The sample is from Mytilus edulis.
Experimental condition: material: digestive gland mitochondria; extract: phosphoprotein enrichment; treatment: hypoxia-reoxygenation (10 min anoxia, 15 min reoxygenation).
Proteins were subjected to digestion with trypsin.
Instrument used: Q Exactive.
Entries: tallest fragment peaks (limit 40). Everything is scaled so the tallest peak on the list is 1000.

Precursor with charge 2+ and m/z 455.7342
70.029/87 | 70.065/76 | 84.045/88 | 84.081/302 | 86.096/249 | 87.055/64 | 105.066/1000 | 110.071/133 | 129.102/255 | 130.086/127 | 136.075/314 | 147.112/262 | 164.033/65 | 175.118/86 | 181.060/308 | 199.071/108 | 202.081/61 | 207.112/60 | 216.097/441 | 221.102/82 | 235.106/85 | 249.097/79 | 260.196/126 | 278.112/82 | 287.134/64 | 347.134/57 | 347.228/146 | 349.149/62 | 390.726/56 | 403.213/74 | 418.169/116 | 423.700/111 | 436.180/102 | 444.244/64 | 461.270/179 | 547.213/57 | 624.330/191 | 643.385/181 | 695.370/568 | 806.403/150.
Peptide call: SQAYNSLK
How sure: very high
Chemical formula: C39H63N11O14
Precursor mass error: -1.9 ppm
Explained intensity: 64%
Bond coverage: 6 of 7
Source protein: V-type proton ATPase subunit C (MEDL_39104, A0A8S3T543)
Protein's organism: Mytilus edulis
Annotated peaks:
70.029/87 "?" | 70.065/76 "?" | 84.045/88 "immonium Q-NH3" | 84.081/302 "immonium K-NH3" | 86.096/249 "immonium L/I" | 87.055/64 "immonium N" | 105.066/1000 "?" | 110.071/133 "?" | 129.102/255 "y1-H2O" | 130.086/127 "y1-NH3" | 136.075/314 "immonium Y" | 147.112/262 "y1" | 164.033/65 "?" | 175.118/86 "?" | 181.060/308 "?" | 199.071/108 "b2-NH3" | 202.081/61 "internal-NS" | 207.112/60 "internal-AY-CO" | 216.097/441 "b2" | 221.102/82 "?" | 235.106/85 "internal-AY" | 249.097/79 "?" | 260.196/126 "y2" | 278.112/82 "internal-YN" | 287.134/64 "b3" | 347.134/57 "?" | 347.228/146 "y3" | 349.149/62 "internal-AYN" | 390.726/56 "?" | 403.213/74 "y7-H2O(2+)" | 418.169/116 "?" | 423.700/111 "?" | 436.180/102 "internal-AYNS" | 444.244/64 "y4-NH3" | 461.270/179 "y4" | 547.213/57 "b5-NH3" | 624.330/191 "y5" | 643.385/181 "?" | 695.370/568 "y6" | 806.403/150 "y7-NH3".